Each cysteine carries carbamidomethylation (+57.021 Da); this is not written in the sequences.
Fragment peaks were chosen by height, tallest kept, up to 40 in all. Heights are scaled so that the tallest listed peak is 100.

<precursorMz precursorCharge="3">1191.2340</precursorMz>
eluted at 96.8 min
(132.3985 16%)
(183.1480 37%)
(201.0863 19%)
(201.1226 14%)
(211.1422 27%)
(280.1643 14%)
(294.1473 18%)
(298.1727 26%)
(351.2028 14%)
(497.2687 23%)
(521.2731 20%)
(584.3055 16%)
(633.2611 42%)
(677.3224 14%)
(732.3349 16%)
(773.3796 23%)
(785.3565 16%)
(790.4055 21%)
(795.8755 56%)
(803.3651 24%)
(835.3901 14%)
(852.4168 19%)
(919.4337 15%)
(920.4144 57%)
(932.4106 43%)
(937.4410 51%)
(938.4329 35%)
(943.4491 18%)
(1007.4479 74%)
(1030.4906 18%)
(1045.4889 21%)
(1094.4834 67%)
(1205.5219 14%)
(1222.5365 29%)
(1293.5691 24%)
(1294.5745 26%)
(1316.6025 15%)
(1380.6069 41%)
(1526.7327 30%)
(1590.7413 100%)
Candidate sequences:
1) VTANYGALM[Oxidation]PSWFDVAELPISAQSPEMEAGVM[Oxidation]K, high
PTMs: oxidation on M9 and oxidation on M32; Theoretical neutral mass: 3570.6721 Da; Precursor error: +2.3 ppm; Explained intensity: 80%; Backbone bonds with an ion: 13 of 32; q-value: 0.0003; Protein's organism: Marchantia polymorpha; Residues whose order the peaks leave open: V1-T2, A3-A7, P10-E17, P19-I20, P25-E28, A29-V31, M32-K33
Assignments:
ion	m/z
internal LP-CO	183.1480
internal AE	201.0863
b2	201.1226
internal LP	211.1422
internal PIS-H2O	280.1643
y2	294.1473
internal PIS	298.1727
internal PISAQ	497.2687
y5	521.2731
internal PISAQS	584.3055
internal PSWFD	633.2611
b7	677.3224
internal PSWFDV	732.3349
b8-NH3	773.3796
b8	790.4055
y15^2	795.8755
y16^2	852.4168
b9-H2O	919.4337
b9-NH3	920.4144
b9	937.4410
y18-H2O^2	943.4491
y9	1007.4479
y10	1094.4834
y11-NH3	1205.5219
y11	1222.5365
y12	1293.5691
y12 13C	1294.5745
y13-CH4SO	1316.6025
y13	1380.6069
y15	1590.7413

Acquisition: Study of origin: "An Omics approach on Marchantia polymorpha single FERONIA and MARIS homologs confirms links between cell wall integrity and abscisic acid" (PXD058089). The material is from Marchantia polymorpha. The protease here was trypsin. Instrument = Q Exactive Plus; fragmentation = HCD.